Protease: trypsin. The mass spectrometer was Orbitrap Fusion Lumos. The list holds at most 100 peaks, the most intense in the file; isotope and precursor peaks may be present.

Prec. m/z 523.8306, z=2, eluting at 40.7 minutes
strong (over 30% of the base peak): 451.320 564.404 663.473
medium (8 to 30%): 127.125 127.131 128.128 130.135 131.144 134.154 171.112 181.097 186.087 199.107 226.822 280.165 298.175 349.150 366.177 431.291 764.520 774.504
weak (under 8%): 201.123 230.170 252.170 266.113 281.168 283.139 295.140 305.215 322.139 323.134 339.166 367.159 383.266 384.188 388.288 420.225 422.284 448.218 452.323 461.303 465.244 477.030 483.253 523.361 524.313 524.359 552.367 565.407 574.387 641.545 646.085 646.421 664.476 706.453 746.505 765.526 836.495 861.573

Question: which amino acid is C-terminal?
Lysine [K].

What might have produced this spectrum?
ANPTVIK[TMTpro] (0.98)

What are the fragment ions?
451.320	y1
564.404	y2
663.473	y3
764.520	y4
861.573	y5
431.291	y5^2
186.087	b2
283.139	b3
384.188	b4
483.253	b5
746.505	y4-H2O
422.284	y5-H2O^2
266.113	b3-NH3
366.177	b4-H2O
367.159	b4-NH3
465.244	b5-H2O
171.112	int PT-CO
181.097	int PT-H2O
199.107	int PT
201.123	int TV
280.165	int PTV-H2O
298.175	int PTV
305.215	tag ion
127.125	reporter ion
127.131	reporter ion
128.128	reporter ion
130.135	reporter ion
131.144	reporter ion
134.154	reporter ion
281.168	int PTV-H2O isotope
452.323	y1 isotope
565.407	y2 isotope
664.476	y3 isotope
765.526	y4 isotope

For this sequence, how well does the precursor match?
Using the theoretical m/z of 523.8301, one obtains an error of +1.0 ppm.

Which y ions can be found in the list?
y1, y2, y3, y4 and y5.

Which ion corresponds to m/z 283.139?
m/z: 283.139 | Ion: b3 | Description: the first 3 residues (ANP), charge 1+